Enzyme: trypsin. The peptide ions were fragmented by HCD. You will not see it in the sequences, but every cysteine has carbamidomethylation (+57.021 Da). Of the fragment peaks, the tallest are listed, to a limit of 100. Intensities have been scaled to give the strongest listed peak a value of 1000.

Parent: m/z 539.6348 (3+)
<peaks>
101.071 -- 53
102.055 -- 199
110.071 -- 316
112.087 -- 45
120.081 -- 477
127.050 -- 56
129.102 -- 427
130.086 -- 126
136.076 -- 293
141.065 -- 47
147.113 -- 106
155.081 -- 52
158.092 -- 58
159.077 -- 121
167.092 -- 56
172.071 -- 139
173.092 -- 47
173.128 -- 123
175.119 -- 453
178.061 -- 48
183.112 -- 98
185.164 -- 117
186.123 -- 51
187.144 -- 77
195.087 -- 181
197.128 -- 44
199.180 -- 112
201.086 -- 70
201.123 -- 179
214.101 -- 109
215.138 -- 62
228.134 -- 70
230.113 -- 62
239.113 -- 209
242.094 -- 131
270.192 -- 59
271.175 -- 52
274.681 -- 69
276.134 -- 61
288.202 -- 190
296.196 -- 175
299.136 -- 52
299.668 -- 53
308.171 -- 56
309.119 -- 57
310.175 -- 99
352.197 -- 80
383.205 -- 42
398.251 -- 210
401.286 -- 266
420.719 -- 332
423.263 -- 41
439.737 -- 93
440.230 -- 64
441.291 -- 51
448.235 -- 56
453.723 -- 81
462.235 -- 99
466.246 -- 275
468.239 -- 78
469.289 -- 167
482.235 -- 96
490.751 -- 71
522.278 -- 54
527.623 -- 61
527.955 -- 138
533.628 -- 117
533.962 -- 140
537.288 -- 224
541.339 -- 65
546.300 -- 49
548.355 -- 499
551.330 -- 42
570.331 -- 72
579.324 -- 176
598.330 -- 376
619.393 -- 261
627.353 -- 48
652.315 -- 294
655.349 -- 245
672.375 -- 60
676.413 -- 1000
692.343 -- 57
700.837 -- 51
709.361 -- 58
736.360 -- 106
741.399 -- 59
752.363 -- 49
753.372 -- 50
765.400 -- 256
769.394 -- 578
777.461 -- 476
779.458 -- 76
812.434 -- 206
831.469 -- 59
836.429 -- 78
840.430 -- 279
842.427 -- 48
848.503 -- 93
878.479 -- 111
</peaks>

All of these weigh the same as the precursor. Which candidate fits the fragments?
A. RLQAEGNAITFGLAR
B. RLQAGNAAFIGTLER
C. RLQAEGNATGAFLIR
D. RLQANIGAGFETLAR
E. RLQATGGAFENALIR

Answer C: RLQAEGNATGAFLIR. Count of matched b and y ions: 12 for A, 5 for B, 18 for C, 4 for D and 8 for E.

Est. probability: 99%
Explained peaks: 101.071 (imm(Q)), 102.055 (imm(E)), 112.087 (imm(R-NH3)), 120.081 (imm(F)), 141.065 (int TG-H2O), 155.081 (int AT-H2O), 158.092 (y1-NH3), 159.077 (int TG), 172.071 (int GN), 173.092 (int AT), 175.119 (y1), 201.086 (int AE), 230.113 (int ATG), 270.192 (b2), 271.175 (y2-NH3), 274.681 (y4++), 276.134 (int GAF), 288.202 (y2), 299.668 (b5++), 398.251 (b3), 401.286 (y3), 420.719 (b8++), 441.291 (a4), 462.235 (b9-H2O++), 469.289 (b4), 490.751 (b10-H2O++), 533.628 (parent-H2O+++), 533.962 (parent-NH3+++), 548.355 (y4), 570.331 (a5), 598.330 (b5), 619.393 (y5), 627.353 (a6), 655.349 (b6), 676.413 (y6), 741.399 (a7), 752.363 (b7-NH3), 769.394 (b7), 777.461 (y7), 812.434 (a8), 831.469 (y8-NH3), 840.430 (b8), 848.503 (y8)